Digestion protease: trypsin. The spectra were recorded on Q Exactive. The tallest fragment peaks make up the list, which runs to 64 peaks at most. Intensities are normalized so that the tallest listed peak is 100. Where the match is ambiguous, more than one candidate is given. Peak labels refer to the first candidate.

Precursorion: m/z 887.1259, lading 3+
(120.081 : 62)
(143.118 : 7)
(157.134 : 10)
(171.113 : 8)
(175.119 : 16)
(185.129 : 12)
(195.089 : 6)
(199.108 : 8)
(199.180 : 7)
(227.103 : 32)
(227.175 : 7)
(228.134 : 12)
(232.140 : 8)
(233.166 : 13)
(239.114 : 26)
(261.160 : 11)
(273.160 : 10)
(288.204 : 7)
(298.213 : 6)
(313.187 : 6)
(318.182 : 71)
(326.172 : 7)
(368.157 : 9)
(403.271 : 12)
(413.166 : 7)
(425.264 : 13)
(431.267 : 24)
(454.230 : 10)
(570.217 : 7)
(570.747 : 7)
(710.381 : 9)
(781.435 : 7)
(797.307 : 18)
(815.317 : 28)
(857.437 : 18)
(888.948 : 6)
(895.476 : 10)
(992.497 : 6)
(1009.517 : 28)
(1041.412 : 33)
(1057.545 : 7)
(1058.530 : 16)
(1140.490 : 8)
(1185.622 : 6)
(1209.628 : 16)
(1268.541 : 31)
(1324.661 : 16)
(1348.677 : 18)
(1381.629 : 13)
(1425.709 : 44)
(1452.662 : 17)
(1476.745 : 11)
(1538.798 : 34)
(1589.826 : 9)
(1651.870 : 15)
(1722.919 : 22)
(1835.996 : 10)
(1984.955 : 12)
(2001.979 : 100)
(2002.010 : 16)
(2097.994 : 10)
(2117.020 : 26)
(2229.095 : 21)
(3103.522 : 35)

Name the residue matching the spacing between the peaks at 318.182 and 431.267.
A residue mass of 113.084, that of leucine or isoleucine (L/I), matches the observed gap of 113.085.

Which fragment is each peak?
175.12 y1, 232.14 y2, 710.38 y6, 857.44 y7, 1057.55 y9, 1185.62 y10, 1348.68 y11, 1476.75 y12, 1589.83 y13, 2001.98 y17, 1058.53 y18²⁺, 2229.10 y19, 171.11 b2, 318.18 b3, 431.27 b4, 1984.96 y17-NH3, 992.50 y17-H2O²⁺, 2097.99 y18-H2O, 143.12 a2, 403.27 a4, 413.17 internal PEGE, 454.23 internal INPE, 120.08 Imm-F

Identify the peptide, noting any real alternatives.
GLFIINPEGELQYQTVFHNNIGR [99%]

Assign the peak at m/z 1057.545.
What appears at m/z 1057.545 is y9, namely the last 9 residues (TVFHNNIGR), charge 1+.

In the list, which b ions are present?
b2, b3 and b4.

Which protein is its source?
Putative peroxiredoxin YkuU (ykuU, O34564), residues 129 to 151.